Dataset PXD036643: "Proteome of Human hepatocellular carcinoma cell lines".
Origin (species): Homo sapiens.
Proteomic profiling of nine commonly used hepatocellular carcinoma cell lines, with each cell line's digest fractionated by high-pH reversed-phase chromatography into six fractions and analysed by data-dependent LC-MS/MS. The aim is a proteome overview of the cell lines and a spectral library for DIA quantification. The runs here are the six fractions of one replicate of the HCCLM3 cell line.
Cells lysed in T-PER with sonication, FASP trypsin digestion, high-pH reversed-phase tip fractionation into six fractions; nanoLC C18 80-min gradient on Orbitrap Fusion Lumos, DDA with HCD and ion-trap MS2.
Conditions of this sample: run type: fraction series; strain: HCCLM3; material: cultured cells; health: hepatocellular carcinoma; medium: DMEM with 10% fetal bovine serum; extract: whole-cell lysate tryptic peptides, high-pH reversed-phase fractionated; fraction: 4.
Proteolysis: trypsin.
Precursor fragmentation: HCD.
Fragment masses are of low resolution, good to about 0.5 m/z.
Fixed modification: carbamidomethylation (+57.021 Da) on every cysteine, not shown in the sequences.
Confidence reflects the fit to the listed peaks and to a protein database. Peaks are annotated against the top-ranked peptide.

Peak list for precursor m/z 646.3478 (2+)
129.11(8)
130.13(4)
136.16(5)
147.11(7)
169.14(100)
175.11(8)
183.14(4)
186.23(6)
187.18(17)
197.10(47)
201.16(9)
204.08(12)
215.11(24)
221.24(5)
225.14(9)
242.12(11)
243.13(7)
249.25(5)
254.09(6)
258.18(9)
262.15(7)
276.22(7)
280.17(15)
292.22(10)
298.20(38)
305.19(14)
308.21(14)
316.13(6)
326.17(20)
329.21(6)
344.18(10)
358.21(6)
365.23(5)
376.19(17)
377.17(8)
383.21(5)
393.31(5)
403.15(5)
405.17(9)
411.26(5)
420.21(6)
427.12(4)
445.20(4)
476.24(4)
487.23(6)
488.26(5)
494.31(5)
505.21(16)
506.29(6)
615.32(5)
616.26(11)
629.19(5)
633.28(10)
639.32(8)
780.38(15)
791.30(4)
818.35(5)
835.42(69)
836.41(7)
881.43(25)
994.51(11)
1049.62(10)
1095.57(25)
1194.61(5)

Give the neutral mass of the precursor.
It is 1290.681 Da, since (m/z − 1.00728) × 2 gives that value.

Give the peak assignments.
147.11 y1; 204.08 y2; 305.19 y3; 376.19 y4; 505.21 y5; 633.28 y6; 780.38 y7; 881.43 y8; 994.51 y9; 1095.57 y10; 1194.61 y11; 197.10 b2; 298.20 b3; 411.26 b4; 129.11 y1-18; 187.18 y2-17; 358.21 y4-18; 487.23 y5-18; 615.32 y6-18; 616.26 y6-17; 308.21 y6-18^2; 280.17 b3-18; 393.31 b4-18; 494.31 b5-18; 169.14 a2; 383.21 a4; 506.29 y5 M+1

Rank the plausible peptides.
PVTLTFQEATGK
Probability correct: 99%

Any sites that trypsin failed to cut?
None present.

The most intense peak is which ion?
The peak at m/z 169.14 belongs to a2, i.e. the first 2 residues (PV), charge 1+, minus CO.

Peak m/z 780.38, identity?
The annotation at m/z 780.38 is y7, which stands for the last 7 residues (FQEATGK), charge 1+.